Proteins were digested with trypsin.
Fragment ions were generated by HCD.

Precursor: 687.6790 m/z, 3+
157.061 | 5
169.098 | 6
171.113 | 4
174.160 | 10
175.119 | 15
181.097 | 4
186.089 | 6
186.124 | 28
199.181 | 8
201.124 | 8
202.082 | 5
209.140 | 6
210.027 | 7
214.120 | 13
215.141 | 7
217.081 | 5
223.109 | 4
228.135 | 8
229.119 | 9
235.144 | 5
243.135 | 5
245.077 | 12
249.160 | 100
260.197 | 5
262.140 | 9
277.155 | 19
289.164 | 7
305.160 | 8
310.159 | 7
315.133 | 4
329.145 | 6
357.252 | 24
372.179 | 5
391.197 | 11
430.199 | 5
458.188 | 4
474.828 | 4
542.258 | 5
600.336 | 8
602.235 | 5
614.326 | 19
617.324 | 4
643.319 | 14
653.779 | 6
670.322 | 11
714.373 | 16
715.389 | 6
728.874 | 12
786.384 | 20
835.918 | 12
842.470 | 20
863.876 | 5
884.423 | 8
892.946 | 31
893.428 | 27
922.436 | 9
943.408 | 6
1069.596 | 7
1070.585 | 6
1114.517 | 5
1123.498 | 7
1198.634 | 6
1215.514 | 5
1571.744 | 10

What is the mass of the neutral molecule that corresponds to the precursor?
Mass (neutral) 2060.015 Da, computed as (m/z − 1.00728) × 3.

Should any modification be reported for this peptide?
No, nothing to report.

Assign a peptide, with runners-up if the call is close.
{"YINVDEEENIKNNEPLK": "99%"}

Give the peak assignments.
186.124 = internal NV-CO, 214.120 = internal NV, 217.081 = internal DE-CO, 228.135 = internal IN, 245.077 = internal DE, 249.160 = a2, 260.197 = y2, 277.155 = b2, 329.145 = internal NVD, 357.252 = y3, 391.197 = b3, 458.188 = internal NVDE, 600.336 = y5, 714.373 = y6, 728.874 = y12^2+, 786.384 = y13^2+, 835.918 = y14^2+, 842.470 = y7, 884.423 = y15-NH3^2+, 892.946 = y15^2+, 1069.596 = y9, 1198.634 = y10, 1571.744 = y13

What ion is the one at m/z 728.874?
m/z 728.874 is identified as y12^2+, representing the last 12 residues (EEENIKNNEPLK), charge 2+.